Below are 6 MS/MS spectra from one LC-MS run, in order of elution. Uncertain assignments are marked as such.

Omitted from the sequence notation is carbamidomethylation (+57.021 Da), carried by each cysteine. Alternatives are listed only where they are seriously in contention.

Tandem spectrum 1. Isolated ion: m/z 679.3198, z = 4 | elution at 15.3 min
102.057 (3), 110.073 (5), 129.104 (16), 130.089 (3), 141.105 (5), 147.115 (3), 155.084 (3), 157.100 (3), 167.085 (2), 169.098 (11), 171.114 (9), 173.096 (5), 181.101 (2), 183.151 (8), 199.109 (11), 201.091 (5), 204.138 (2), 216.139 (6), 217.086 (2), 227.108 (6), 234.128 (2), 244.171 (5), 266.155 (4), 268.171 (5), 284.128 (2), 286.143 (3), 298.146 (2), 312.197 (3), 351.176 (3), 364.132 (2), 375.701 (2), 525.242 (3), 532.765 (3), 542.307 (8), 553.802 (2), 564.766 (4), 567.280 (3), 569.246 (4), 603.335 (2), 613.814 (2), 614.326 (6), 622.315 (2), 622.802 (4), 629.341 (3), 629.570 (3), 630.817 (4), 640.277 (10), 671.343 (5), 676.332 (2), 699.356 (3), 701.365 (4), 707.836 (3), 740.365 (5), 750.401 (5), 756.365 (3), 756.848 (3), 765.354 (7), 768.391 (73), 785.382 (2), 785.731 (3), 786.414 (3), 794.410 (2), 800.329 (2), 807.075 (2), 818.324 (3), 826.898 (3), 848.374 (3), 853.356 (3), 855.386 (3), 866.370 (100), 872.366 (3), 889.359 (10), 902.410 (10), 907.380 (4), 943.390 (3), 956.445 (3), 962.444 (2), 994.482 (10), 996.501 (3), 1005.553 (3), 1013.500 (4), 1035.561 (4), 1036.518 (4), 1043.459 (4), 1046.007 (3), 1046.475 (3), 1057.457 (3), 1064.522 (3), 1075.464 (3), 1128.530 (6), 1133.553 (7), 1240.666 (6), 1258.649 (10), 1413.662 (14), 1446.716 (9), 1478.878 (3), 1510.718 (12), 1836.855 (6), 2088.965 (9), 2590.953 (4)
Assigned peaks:
102.057 imm E
110.073 imm H
129.104 y1-18
130.089 y1-17
147.115 y1
171.114 a2
181.101 b2-18
199.109 b2
204.138 y2
312.197 b3
351.176 y3
532.765 y10-64(2+)
553.802 b12-98(2+)
564.766 y10(2+)
614.326 y6-64
765.354 y7
785.382 b16-17(2+)
866.370 y16-17(2+)
902.410 y8
1064.522 y10-64
1128.530 y10
1413.662 y13
1446.716 y14-64
1510.718 y14
1836.855 y18-98
Top candidate: TPISKPGVGEAS[Phospho]PPSTPEHSPETM[Oxidation]GK, 85%; else TPIS[Phospho]KPGVGEASPPSTPEHSPETM[Oxidation]GK, 5%
Mods: phosphorylation on S12 and oxidation on M24; Organism: Mus musculus

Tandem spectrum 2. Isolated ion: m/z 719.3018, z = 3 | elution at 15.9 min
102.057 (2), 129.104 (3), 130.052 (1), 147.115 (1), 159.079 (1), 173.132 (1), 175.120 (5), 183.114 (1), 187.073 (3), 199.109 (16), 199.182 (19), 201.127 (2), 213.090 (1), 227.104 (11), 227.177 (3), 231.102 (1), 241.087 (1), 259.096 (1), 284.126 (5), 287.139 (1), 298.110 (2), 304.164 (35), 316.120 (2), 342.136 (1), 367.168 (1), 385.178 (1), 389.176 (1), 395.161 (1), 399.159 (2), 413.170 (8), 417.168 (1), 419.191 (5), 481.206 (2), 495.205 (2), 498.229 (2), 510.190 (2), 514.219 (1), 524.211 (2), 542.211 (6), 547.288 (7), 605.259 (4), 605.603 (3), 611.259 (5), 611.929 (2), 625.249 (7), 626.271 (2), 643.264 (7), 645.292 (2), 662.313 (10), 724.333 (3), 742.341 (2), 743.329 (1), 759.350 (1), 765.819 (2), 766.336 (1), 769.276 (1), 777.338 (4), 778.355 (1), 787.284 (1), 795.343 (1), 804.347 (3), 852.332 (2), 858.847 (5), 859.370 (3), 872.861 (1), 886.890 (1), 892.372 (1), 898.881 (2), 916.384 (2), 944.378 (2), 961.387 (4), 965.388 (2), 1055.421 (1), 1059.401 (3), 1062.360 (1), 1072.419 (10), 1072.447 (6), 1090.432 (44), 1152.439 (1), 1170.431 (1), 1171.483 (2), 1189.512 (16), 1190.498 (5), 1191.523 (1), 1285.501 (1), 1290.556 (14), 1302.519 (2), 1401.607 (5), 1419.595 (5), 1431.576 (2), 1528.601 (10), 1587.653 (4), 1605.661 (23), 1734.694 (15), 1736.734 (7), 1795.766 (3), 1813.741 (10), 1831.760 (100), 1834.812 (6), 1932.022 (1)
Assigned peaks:
102.057 imm E
159.079 internal EG-28
175.120 y1
187.073 internal EG
199.109 internal PE-28
199.182 a2
227.104 internal PE
227.177 b2
259.096 internal EE
284.126 internal PEG
287.139 y2-17
304.164 y2
389.176 y6(2+)
413.170 internal PEGE
417.168 internal GEET
419.191 y3
542.211 internal PEGEE
547.288 y4
643.264 internal PEGEET
645.292 y5-17
662.313 y5
777.338 y6
852.332 y14(2+)
892.372 y7
916.384 y16-98(2+)
961.387 y8-98
1090.432 y9-98
1189.512 y10-98
1290.556 y11-98
1419.595 y12-98
1605.661 y14-98
1734.694 y15-98
1831.760 y16-98
Top candidate: LLPEGEETVES[Phospho]DDDKDER, 90%
Mods: phosphorylation on S11; Organism: Mus musculus

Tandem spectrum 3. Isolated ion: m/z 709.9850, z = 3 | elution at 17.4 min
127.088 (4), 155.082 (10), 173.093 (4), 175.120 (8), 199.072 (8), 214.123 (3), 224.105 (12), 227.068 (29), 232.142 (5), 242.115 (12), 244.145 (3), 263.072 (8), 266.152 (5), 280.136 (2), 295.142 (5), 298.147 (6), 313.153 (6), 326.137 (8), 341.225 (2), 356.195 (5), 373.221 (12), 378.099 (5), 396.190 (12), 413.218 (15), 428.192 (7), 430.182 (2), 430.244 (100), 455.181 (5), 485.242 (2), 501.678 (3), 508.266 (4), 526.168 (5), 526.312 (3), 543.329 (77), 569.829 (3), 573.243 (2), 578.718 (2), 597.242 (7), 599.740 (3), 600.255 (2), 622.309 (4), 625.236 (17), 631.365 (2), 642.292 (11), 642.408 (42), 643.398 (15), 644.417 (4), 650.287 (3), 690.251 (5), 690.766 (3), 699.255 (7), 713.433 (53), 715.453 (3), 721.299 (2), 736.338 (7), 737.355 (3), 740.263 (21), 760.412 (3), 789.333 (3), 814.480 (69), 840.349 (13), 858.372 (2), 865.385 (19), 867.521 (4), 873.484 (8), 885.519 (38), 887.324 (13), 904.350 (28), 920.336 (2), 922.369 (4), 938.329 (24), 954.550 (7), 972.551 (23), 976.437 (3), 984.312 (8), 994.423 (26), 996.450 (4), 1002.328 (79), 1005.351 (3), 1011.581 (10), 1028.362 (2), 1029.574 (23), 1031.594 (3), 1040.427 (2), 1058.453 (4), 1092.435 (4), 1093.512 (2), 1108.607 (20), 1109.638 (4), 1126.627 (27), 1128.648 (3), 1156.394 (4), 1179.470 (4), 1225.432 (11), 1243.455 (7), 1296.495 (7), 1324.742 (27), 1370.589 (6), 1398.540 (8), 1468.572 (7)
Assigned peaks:
127.088 internal PG-28
155.082 internal PG
173.093 internal AT
175.120 y1
224.105 internal PGS-18
242.115 internal PGS
244.145 b2
263.072 internal DM[Oxidation]
313.153 internal PGSA
356.195 y3-17
373.221 y3
378.099 internal DM[Oxidation]D
413.218 y4-17
428.192 b4-98
430.244 y4
526.168 b4
543.329 y5
597.242 a5
625.236 b5
642.292 b6-98
699.255 b13-18(2+)
713.433 y7
740.263 b6
814.480 y8
885.519 y9
904.350 b8-98
938.329 b8-64
954.550 y10-18
972.551 y10
984.312 b8-18
1002.328 b8
1029.574 y11
1108.607 y12-18
1126.627 y12
1156.394 b10
1225.432 b11-18
Top candidate: SRS[Phospho]DVDM[Oxidation]DPGSATAVLGPTR, 80%; else S[Phospho]RSDVDM[Oxidation]DPGSATAVLGPTR, 20%

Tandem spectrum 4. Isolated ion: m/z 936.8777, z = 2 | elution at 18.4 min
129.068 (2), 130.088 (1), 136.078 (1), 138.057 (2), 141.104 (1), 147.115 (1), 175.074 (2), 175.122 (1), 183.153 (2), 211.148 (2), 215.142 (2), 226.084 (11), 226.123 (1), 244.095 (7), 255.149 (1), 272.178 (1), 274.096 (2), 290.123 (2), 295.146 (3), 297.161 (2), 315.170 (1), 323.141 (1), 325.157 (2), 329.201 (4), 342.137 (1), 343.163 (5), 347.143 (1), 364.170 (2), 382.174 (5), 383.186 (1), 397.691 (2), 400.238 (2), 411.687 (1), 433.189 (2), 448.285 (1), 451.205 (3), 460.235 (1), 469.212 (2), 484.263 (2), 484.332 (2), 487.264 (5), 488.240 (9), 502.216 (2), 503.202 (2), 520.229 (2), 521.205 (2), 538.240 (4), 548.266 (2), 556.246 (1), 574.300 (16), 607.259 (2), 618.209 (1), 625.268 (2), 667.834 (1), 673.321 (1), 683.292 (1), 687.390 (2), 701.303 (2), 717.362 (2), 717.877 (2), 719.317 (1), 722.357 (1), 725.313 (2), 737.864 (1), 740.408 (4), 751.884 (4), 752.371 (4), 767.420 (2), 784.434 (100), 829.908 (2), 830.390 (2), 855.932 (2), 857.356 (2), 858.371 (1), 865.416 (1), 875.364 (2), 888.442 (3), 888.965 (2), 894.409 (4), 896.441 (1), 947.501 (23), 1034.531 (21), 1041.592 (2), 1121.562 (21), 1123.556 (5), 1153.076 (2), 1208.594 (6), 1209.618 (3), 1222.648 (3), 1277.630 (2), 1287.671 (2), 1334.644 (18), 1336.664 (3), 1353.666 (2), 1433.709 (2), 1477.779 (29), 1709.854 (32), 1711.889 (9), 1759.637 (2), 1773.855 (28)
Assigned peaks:
129.068 internal AG
136.078 imm Y
175.074 b2
175.122 y1
244.095 b3-98
255.149 y2-17
272.178 y2
329.201 y3
343.163 b4-98
400.238 y4
487.264 y5
574.300 y6
667.834 y14-98(2+)
687.390 y7
717.362 y15-98(2+)
767.420 y8-17
784.434 y8
947.501 y9
1034.531 y10
1121.562 y11
1208.594 y12
1277.630 y13-98
1334.644 y14-98
1433.709 y15-98
Top candidate: SSS[Phospho]VGS[Phospho]SSSYPISSAGPR, 70%; else SS[Phospho]SVGS[Phospho]SSSYPISSAGPR, 15%; else S[Phospho]SSVGS[Phospho]SSSYPISSAGPR, 15%
Organism: Mus musculus

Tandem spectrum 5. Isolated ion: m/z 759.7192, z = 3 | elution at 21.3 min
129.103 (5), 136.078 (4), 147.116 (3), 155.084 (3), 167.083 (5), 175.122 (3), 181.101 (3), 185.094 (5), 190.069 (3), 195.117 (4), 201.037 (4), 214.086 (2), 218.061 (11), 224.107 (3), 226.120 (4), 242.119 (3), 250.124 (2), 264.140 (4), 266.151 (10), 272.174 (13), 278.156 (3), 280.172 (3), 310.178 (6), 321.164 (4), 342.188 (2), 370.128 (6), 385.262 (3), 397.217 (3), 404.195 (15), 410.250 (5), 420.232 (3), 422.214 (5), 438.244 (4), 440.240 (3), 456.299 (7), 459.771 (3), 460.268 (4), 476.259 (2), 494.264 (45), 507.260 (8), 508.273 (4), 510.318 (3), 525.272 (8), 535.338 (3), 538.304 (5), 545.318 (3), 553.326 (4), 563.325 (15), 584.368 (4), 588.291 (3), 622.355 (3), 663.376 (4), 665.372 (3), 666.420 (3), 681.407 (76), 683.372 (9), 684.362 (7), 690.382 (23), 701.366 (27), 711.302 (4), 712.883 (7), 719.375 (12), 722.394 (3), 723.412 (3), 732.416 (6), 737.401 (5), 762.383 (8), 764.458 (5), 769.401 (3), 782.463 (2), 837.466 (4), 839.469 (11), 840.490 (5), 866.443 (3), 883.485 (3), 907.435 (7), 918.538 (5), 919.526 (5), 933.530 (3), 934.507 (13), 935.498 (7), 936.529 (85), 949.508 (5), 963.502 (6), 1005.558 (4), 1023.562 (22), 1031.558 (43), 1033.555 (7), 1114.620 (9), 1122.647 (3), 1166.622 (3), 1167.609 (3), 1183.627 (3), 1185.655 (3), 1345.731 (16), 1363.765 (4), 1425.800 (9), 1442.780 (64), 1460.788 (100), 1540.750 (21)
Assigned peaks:
175.122 y1
266.151 internal PPA
272.174 y2
385.262 y3
420.232 y8(2+)
422.214 b5-18
456.299 y4
459.771 y9-18(2+)
563.325 internal PPAPSL
681.407 y6
719.375 b8-18
737.401 b8
762.383 y15-17(2+)
764.458 y7-18
782.463 y7
839.469 y8
918.538 y9-18
936.529 y9
1005.558 y10-18
1023.562 y10
1122.647 y11
1345.731 y14-98
1442.780 y15-98
1540.750 y15
Top candidate: SSPPAPSLPPGS[Phospho]VSPGTPQALPR, 70%; else SS[Phospho]PPAPSLPPGSVSPGTPQALPR, 10%; else S[Phospho]SPPAPSLPPGSVSPGTPQALPR, 5%; else SSPPAPS[Phospho]LPPGSVSPGTPQALPR, 5%
Organism: Mus musculus

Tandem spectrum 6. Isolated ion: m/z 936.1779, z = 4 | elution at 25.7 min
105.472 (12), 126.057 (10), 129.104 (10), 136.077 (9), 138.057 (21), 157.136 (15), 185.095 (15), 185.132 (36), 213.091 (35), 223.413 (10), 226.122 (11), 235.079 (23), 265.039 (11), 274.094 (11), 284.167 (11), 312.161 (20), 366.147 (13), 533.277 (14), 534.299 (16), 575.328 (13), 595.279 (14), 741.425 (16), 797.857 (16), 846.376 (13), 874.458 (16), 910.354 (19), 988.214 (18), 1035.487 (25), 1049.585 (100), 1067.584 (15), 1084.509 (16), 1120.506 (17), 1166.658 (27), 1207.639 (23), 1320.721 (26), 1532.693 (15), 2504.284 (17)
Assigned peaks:
157.136 a2
185.132 b2
284.167 internal VPS
312.161 internal VPD
533.277 y4
534.299 b10(2+)
575.328 b11-17(2+)
595.279 y10-98(2+)
741.425 b7
797.857 y13(2+)
846.376 y7-64
1049.585 b10-18
1067.584 b10
1120.506 y9
1166.658 b11
Top candidate: LAALKDEPQTVPDVPSFGDS[Phospho]PPLS[Phospho]PIDM[Oxidation]DTQER, 45%; else LAALKDEPQTVPDVPS[Phospho]FGDSPPLS[Phospho]PIDM[Oxidation]DTQER, 15%

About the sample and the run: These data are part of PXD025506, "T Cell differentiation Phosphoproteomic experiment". Sample origin: Mus musculus. The study asks how T cell receptor, TGF-beta receptor and IL-6 receptor signals combine to shape early kinase signalling during regulatory T cell versus Th17 induction. D10.G4.1 mouse CD4+ T cells were left unactivated or stimulated for 10 min with combinations of CD3/CD28 beads, TGF-beta1 and IL-6 (four biological replicates), and phosphopeptides were quantified label-free. Sample conditions: strain: D10.G4.1 T cell line; material: CD4+ T cells; time: 10 min; medium: RPMI 1640 with 10% fetal bovine serum and IL-2; extract: Fe-NTA phosphopeptide enrichment of tryptic digest. enzyme=trypsin. Measurements were performed with Q Exactive HF as the instrument.